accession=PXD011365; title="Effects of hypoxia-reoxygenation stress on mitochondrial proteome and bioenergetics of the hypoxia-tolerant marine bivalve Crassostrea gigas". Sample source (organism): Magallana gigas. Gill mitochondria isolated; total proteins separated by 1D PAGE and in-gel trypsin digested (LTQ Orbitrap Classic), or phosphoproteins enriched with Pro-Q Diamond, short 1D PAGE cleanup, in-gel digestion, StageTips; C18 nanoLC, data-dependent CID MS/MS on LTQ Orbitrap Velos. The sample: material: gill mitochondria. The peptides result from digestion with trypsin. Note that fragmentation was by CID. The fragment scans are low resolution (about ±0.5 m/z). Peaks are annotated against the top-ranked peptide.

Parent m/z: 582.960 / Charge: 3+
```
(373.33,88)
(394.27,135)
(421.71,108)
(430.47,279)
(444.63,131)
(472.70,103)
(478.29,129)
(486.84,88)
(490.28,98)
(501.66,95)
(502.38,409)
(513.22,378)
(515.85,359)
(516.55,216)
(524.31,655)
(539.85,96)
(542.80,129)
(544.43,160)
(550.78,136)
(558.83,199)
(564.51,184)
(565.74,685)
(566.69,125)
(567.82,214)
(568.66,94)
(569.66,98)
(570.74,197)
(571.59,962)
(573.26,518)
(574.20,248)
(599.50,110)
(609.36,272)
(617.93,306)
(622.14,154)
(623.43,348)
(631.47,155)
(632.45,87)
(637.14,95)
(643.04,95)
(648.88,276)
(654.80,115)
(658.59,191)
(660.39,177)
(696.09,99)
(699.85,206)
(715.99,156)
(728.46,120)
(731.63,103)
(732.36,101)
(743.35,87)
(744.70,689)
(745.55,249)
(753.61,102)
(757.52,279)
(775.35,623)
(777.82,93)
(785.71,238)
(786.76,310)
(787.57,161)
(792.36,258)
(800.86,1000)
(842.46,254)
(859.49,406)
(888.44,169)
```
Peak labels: 502.38 y5 | 631.47 y6 | 859.49 y8 | 430.47 y8²⁺ | 486.84 y9²⁺ | 544.43 y10²⁺ | 617.93 y11²⁺ | 696.09 y13²⁺ | 753.61 y14²⁺ | 513.22 b5 | 660.39 b6 | 775.35 b7 | 888.44 b8 | 558.83 b10²⁺ | 623.43 b11²⁺ | 715.99 b13²⁺ | 744.70 b14²⁺ | 800.86 b15²⁺
Putative peptide: IQDGVFDINNEANGIK, confident, 99%
Modified residues: none
Chemical formula: C75H119N21O27
Calculated mass: 1745.8584 Da
Matched intensity: 37%
Backbone bonds with an ion: 11 of 15
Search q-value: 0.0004
Measured neutral mass: 1745.858 Da